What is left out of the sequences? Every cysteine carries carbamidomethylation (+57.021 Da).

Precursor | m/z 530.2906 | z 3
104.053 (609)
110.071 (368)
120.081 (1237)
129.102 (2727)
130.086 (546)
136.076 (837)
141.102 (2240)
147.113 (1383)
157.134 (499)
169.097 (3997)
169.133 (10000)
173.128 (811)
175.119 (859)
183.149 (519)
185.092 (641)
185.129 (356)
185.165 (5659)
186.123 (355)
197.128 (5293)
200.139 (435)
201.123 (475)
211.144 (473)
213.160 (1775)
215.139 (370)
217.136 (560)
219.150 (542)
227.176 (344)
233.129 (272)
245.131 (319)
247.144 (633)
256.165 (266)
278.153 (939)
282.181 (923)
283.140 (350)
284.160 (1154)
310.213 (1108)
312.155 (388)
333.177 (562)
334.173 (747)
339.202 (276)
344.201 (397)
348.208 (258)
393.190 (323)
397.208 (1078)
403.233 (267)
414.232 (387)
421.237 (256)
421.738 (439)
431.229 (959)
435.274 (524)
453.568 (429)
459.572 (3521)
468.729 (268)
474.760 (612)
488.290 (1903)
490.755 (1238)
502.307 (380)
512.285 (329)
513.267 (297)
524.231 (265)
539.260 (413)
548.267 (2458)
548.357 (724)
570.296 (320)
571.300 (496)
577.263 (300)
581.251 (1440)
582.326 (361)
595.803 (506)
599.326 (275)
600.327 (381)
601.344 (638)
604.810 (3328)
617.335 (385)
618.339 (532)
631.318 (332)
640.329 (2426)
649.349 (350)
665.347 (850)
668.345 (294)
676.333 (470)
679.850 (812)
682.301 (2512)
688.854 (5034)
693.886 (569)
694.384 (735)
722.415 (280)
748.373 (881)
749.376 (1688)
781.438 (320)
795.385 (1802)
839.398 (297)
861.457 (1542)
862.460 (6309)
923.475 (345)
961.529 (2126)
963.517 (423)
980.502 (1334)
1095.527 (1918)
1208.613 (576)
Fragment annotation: 175.119 = y1 +R | 393.190 = y3 +SM | 524.231 = y4 +M | 581.251 = y5 +G | 682.301 = y6 +T | 795.385 = y7 +L | 923.475 = y8 +K | 980.502 = y9 +G | 490.755 = y9++ | 1095.527 = y10 +N(+0.98) | 548.267 = y10++ | 1208.613 = y11 +L | 604.810 = y11++ | 640.329 = y12++ +A | 688.854 = y13++ +P | 459.572 = y13+++ | 213.160 = b2 +VI | 310.213 = b3 +P | 539.260 = y10-H2O++ | 595.803 = y11-H2O++ | 631.318 = y12-H2O++ | 679.850 = y13-H2O++ | 649.349 = b7-NH3 | 185.165 = a2 | 282.181 = int(IPA) | 397.208 = int(PALN(+0.98)) | 414.232 = int(LN(+0.98)GK) | 582.326 = int(PALN(+0.98)GK) | 104.053 = Imm-M
Sequence: VIPALN(+0.98)GKLTGMSMR 0.99
PTMs: deamidation on N6; Precursor mass error: +1.4 ppm; Backbone bonds with an ion: 12 of 14; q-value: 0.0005; Residues the ladder does not order: V1-I2, S13-M14

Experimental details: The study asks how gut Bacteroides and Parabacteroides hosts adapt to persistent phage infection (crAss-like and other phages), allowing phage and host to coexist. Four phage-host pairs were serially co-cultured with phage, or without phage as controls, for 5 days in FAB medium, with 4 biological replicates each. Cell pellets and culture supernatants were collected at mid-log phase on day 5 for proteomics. Proteins were cut into peptides with trypsin. Instrument = Orbitrap Exploris 480; fragmentation = HCD.